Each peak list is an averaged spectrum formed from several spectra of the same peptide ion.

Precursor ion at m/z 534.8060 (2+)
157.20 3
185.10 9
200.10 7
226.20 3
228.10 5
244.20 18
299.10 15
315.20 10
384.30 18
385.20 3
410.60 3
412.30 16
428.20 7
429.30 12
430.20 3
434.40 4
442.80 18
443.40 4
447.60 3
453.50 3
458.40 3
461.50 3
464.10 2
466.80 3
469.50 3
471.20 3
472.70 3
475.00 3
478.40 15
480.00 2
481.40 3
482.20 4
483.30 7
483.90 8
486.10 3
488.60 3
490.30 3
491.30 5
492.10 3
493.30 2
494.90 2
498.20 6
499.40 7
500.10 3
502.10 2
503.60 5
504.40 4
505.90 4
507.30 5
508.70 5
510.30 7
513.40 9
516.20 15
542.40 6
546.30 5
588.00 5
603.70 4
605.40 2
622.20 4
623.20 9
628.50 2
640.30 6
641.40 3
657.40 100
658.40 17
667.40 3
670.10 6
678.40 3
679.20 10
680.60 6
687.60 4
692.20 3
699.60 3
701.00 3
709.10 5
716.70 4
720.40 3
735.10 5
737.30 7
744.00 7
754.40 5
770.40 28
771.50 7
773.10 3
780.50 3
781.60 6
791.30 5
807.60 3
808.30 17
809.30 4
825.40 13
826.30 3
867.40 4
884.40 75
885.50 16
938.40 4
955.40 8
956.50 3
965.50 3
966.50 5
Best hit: LANIDLNAPK
Posterior probability: 0.99
Intensity explained: 59%
Source protein: tRNA-aminoacylation cofactor arc1 (SPAC30C2.04, Q9P6K7)
Location: 197-206
Residues the ladder does not order: P9-K10
Fragment annotation:
244.20: y2
315.20: y3
429.30: y4
542.40: y5
657.40: y6
770.40: y7
884.40: y8
442.80: y8(2+)
955.40: y9
478.40: y9(2+)
185.10: b2
299.10: b3
412.30: b4
754.40: b7
825.40: b8
510.30: b5-NH3
623.20: b6-NH3
808.30: b8-NH3
157.20: a2
384.30: a4
430.20: y4 isotope
658.40: y6 isotope
771.50: y7 isotope
809.30: b8-NH3 isotope
826.30: b8 isotope
885.50: y8 isotope
956.50: y9 isotope

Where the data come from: Material from Schizosaccharomyces pombe was analysed. The method of fragmentation was CID. The fragment scans are low resolution (about ±0.5 m/z).